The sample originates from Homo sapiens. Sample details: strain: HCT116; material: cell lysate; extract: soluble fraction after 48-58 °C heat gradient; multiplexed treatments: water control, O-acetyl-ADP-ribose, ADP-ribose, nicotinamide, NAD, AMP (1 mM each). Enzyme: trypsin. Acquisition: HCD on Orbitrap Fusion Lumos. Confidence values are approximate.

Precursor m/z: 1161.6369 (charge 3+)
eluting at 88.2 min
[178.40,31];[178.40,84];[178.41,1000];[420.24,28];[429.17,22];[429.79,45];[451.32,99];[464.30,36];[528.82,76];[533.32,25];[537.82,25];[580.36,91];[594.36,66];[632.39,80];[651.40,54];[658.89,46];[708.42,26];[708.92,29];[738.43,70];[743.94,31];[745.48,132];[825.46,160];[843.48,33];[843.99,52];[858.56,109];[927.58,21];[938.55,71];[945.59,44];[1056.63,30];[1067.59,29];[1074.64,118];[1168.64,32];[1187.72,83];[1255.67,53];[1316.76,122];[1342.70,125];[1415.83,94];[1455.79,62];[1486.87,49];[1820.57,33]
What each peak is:
y1 +K(tmtpro) 451.32
y2 +E 580.36
y3 +A 651.40
y4 +S 738.43
y5 +S 825.46
y6 +I 938.55
y7 +E 1067.59
y8 +T 1168.64
y9 +S 1255.67
y10 +S 1342.70
y11 +I 1455.79
b1 +(tmtpro)-D 420.24
b2 +L 533.32
b3 +V 632.39
b4 +L 745.48
b5 +L 858.56
b6 +S 945.59
b7 +E 1074.64
b8 +I 1187.72
b9 +E 1316.76
b10 +V 1415.83
b11 +A 1486.87
b6-H2O 927.58
b7-H2O 1056.63
internal-QAND 429.17
Rank 1: (tmtpro)-DLVLLSEIEVAQANDIISSTEISSAEK(tmtpro)
P(correct): 0.99
Explained intensity: 53%
Bond coverage: 22 of 26
Source protein: Microtubule-associated protein 4 (MAP4, P27816)
Residues: 409-435
Precursor neutral mass: 3481.889 Da
Order not shown by the fragments: Q12-I16